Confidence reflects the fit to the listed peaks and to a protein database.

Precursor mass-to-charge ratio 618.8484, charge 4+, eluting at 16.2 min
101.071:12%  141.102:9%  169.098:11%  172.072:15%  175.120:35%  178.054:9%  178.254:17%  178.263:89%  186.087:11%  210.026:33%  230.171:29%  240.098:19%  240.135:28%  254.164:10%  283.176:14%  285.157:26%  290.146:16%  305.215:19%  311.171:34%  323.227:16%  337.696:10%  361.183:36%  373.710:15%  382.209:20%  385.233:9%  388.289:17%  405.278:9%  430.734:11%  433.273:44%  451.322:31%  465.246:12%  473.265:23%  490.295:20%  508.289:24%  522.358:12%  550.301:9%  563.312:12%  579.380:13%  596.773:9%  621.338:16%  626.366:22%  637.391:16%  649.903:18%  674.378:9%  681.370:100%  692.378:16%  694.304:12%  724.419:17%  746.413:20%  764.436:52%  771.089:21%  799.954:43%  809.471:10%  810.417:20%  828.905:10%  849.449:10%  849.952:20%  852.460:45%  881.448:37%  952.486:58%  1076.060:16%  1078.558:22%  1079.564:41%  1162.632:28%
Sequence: [TMTpro]-QGQQQAGGDGK[TMTpro]TEQK[TMTpro] - 99%
Modified residues: a TMTpro tag on the N-terminus, a TMTpro tag on K11 and a TMTpro tag on K15 | Chemical formula: C85[13C]21H177N25[15N]6O35 | Intensity explained: 21% | Backbone bonds with an ion: 9 of 14 | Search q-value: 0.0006 | Protein match: Heterogeneous nuclear ribonucleoprotein U (Hnrnpu, Q8VEK3) | Protein positions: 200-214 | Species: Mus musculus | Precursor neutral mass: 2471.364 Da | Residues the ladder does not order: G7-D9, G10-K11, T12-E13
Peak labels:
101.071:12%[immonium Q]  141.102:9%[unknown]  169.098:11%[unknown]  172.072:15%[unknown]  175.120:35%[unknown]  178.054:9%[unknown]  178.254:17%[unknown]  178.263:89%[unknown]  186.087:11%[unknown]  210.026:33%[unknown]  230.171:29%[unknown]  240.098:19%[unknown]  240.135:28%[unknown]  254.164:10%[unknown]  283.176:14%[unknown]  285.157:26%[unknown]  290.146:16%[unknown]  305.215:19%[tag ion]  311.171:34%[unknown]  323.227:16%[unknown]  337.696:10%[unknown]  361.183:36%[unknown]  373.710:15%[unknown]  382.209:20%[unknown]  385.233:9%[unknown]  388.289:17%[unknown]  405.278:9%[a1]  430.734:11%[unknown]  433.273:44%[b1]  451.322:31%[y1]  465.246:12%[unknown]  473.265:23%[b2-NH3]  490.295:20%[b2]  508.289:24%[unknown]  522.358:12%[unknown]  550.301:9%[unknown]  563.312:12%[unknown]  579.380:13%[y2]  596.773:9%[unknown]  621.338:16%[unknown]  626.366:22%[unknown]  637.391:16%[unknown]  649.903:18%[y6²⁺]  674.378:9%[unknown]  681.370:100%[unknown]  692.378:16%[unknown]  694.304:12%[unknown]  724.419:17%[unknown]  746.413:20%[b4]  764.436:52%[y9²⁺]  771.089:21%[unknown]  799.954:43%[y10²⁺]  809.471:10%[y4]  810.417:20%[unknown]  828.905:10%[unknown]  849.449:10%[unknown]  849.952:20%[unknown]  852.460:45%[unknown]  881.448:37%[unknown]  952.486:58%[unknown]  1076.060:16%[unknown]  1078.558:22%[unknown]  1079.564:41%[unknown]  1162.632:28%[unknown]

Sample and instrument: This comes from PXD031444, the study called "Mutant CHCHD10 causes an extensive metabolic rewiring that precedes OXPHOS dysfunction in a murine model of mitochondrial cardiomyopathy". This one is from Mus musculus. Sample details: material: heart. The digesting enzyme was trypsin. Run on Orbitrap Fusion Lumos, fragmented with HCD.